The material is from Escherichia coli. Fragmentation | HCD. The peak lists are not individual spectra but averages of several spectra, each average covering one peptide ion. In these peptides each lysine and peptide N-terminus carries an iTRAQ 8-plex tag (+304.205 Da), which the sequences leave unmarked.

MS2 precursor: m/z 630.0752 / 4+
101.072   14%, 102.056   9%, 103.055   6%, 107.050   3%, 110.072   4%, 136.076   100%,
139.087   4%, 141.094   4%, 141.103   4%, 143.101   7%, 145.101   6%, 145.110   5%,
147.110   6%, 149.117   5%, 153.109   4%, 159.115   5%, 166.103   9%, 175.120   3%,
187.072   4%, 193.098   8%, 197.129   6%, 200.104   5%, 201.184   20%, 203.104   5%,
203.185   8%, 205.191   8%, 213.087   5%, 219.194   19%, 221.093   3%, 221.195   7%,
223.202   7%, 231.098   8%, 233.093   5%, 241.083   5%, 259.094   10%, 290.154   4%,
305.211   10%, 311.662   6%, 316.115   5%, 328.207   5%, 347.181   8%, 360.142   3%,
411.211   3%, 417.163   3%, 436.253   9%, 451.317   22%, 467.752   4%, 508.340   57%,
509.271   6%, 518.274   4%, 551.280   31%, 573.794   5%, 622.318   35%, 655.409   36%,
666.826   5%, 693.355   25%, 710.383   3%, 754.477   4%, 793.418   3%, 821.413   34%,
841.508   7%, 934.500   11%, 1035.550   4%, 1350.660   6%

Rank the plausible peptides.
MDAAQLTEEGYYSVFGK (confident)

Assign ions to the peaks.
101.07 (imm Q), 102.06 (imm E), 136.08 (imm Y), 187.07 (int(DA)), 193.10 (int(GY-CO)), 200.10 (int(AQ)), 203.10 (int(TE-CO)), 213.09 (int(TE-H2O)), 221.09 (int(GY)), 231.10 (int(TE)), 241.08 (int(EE-H2O)), 259.09 (int(EE)), 305.21 (tag ion), 316.12 (int(EEG)), 328.21 (y(3)(2+)), 360.14 (int(TEE)), 417.16 (int(TEEG)), 436.25 (b(1)), 451.32 (y(1)), 508.34 (y(2)), 551.28 (b(2)), 622.32 (b(3)), 655.41 (y(3)), 693.36 (b(4)), 754.48 (y(4)), 793.42 (a(5)), 821.41 (b(5)), 841.51 (y(5)), 934.50 (b(6)), 1035.55 (b(7)), 1350.66 (b(10))

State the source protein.
Aconitate hydratase B (acnB, P36683), residues 743 to 759.

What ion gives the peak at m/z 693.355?
At m/z 693.355 the ion is b(4), which denotes the first 4 residues (MDAA), charge 1+.

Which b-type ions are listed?
b1, b2, b3, b4, b5, b6, b7 and b10.

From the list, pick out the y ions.
y1, y2, y3, y4 and y5.